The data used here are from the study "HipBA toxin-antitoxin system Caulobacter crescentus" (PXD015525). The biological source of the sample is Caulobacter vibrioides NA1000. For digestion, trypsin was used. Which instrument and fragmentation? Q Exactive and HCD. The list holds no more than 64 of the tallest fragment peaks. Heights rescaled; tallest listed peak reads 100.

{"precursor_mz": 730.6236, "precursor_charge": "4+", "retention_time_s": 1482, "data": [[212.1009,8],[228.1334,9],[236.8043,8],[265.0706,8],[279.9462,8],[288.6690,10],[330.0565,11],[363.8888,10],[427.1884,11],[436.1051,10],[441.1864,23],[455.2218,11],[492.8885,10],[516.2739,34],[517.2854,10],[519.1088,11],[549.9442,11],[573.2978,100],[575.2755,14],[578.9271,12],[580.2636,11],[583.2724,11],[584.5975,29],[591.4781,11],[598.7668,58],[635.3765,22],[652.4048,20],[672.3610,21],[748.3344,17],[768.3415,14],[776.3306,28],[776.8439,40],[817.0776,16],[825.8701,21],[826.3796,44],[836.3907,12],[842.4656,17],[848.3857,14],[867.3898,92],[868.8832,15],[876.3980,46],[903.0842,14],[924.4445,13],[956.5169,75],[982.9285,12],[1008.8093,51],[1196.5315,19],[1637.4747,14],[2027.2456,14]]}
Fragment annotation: PGG internal 212.1009, NI internal 228.1334, b7++ 441.1864, PGGSGV internal 455.2218, y5 516.2739, y6 573.2978, b17+++ 584.5975, b10++ 598.7668, y7 672.3610, b15++ 776.3306, b16++ 825.8701, y9 842.4656, b17-H2O++ 867.3898, b17++ 876.3980, y10 956.5169, b10 1196.5315
ID: HQM(ox)PAYHLMAPGGSGVTLVNIGVGPSNAK
Match probability: 0.85
Modified residues: oxidation on M3 | Share of listed intensity explained: 54% | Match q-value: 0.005 | Organism: Caulobacter vibrioides | Neutral mass: 2918.465 Da